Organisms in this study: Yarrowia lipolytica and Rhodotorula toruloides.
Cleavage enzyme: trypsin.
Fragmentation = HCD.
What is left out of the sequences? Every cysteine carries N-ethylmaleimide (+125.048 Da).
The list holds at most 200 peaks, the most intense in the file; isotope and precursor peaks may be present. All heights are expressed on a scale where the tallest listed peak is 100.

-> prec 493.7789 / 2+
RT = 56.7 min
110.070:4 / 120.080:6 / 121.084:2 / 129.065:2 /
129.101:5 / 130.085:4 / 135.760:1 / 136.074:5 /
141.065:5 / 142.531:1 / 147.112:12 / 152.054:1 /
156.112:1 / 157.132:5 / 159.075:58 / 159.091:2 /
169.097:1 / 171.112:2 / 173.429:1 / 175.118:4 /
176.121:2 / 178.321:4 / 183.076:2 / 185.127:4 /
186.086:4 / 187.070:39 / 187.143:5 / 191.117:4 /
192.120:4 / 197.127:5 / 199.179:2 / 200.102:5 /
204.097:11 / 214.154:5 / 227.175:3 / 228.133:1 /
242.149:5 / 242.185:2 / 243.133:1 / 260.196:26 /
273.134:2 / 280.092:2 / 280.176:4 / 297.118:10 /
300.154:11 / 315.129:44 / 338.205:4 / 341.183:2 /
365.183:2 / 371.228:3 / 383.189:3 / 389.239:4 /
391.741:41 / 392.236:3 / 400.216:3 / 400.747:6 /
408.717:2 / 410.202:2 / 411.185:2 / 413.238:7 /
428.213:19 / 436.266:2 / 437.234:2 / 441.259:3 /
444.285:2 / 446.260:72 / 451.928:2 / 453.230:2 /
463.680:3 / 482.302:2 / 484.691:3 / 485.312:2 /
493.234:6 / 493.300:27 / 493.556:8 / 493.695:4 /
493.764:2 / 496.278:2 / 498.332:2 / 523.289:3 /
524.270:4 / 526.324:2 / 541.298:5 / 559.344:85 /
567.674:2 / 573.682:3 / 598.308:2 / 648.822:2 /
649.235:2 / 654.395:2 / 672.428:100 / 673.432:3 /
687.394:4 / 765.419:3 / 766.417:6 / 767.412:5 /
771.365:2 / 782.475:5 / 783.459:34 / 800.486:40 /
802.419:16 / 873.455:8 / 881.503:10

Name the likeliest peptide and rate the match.
DAQLLGELK
P(correct): 99%

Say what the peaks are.
147.112 is y1, 260.196 is y2, 389.239 is y3, 446.260 is y4, 559.344 is y5, 280.176 is y5^2, 672.428 is y6, 800.486 is y7, 400.747 is y7^2, 436.266 is y8^2, 187.070 is b2, 315.129 is b3, 428.213 is b4, 541.298 is b5, 129.101 is y1-H2O, 130.085 is y1-NH3, 242.185 is y2-H2O, 371.228 is y3-H2O, 782.475 is y7-H2O, 783.459 is y7-NH3, 391.741 is y7-H2O^2, 392.236 is y7-NH3^2, 297.118 is b3-H2O, 410.202 is b4-H2O, 411.185 is b4-NH3, 523.289 is b5-H2O, 524.270 is b5-NH3, 159.075 is a2, 400.216 is a4, 171.112 is int LG, 199.179 is int LL-CO, 200.102 is int AQ, 214.154 is int QL-CO, 227.175 is int LL, 242.149 is int QL, 243.133 is int EL, 300.154 is int LGE, 413.238 is int LLGE, 673.432 is y6 M+1

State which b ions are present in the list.
b2, b3, b4 and b5.

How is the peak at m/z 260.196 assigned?
The signal at m/z 260.196 is annotated y2: the last 2 residues (LK), charge 1+.

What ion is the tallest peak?
Identity of m/z 672.428: y6 - the last 6 residues (LLGELK), charge 1+.

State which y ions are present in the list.
y1, y2, y3, y4, y5, y6, y7 and y8.